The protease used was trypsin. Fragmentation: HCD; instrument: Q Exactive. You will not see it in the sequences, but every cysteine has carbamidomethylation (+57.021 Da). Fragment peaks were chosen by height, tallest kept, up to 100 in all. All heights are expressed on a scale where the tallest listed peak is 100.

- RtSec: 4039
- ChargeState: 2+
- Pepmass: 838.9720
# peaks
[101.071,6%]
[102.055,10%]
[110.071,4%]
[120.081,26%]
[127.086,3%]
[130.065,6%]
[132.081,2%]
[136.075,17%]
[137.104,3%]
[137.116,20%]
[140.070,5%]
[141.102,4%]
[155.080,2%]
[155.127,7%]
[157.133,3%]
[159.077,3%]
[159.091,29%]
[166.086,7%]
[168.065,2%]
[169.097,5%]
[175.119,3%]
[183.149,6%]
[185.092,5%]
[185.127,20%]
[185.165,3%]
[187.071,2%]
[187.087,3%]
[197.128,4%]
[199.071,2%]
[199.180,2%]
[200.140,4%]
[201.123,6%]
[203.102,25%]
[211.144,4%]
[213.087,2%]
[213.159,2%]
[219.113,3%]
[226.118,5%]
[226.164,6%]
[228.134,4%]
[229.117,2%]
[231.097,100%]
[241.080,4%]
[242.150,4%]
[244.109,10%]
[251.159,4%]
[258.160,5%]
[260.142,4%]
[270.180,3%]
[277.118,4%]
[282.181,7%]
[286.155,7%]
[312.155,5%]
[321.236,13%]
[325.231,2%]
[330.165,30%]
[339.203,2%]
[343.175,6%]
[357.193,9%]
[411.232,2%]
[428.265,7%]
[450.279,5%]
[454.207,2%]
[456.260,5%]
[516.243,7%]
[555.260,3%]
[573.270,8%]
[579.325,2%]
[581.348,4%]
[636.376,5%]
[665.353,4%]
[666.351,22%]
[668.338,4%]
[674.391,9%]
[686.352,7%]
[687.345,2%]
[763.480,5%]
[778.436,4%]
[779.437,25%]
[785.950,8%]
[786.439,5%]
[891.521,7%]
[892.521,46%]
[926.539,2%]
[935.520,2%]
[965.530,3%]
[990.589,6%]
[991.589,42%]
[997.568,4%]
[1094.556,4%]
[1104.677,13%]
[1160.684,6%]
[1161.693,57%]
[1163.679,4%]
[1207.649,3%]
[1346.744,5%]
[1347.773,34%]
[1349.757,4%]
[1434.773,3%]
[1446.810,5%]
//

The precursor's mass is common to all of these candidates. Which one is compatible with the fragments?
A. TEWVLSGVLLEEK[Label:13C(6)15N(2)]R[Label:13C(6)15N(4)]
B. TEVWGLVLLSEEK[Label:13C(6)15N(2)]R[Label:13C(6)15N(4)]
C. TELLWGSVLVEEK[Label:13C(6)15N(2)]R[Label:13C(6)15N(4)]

Option B: TEVWGLVLLSEEK[Label:13C(6)15N(2)]R[Label:13C(6)15N(4)].

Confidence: secure, 99%
Matched peaks:
185.127	y1
321.236	y2
450.279	y3
579.325	y4
666.351	y5
779.437	y6
892.521	y7
991.589	y8
1104.677	y9
1161.693	y10
581.348	y10++
1347.773	y11
674.391	y11++
231.097	b2
330.165	b3
516.243	b4
573.270	b5
686.352	b6
213.087	b2-H2O
312.155	b3-H2O
555.260	b5-H2O
668.338	b6-H2O
203.102	a2
185.165	int LV-CO
201.123	int LS
213.159	int LV
229.117	int EV
244.109	int WG
258.160	int VW-CO
270.180	int GLV
286.155	int VW
343.175	int VWG
357.193	int WGL
456.260	int VWGL
102.055	E immonium
159.091	W immonium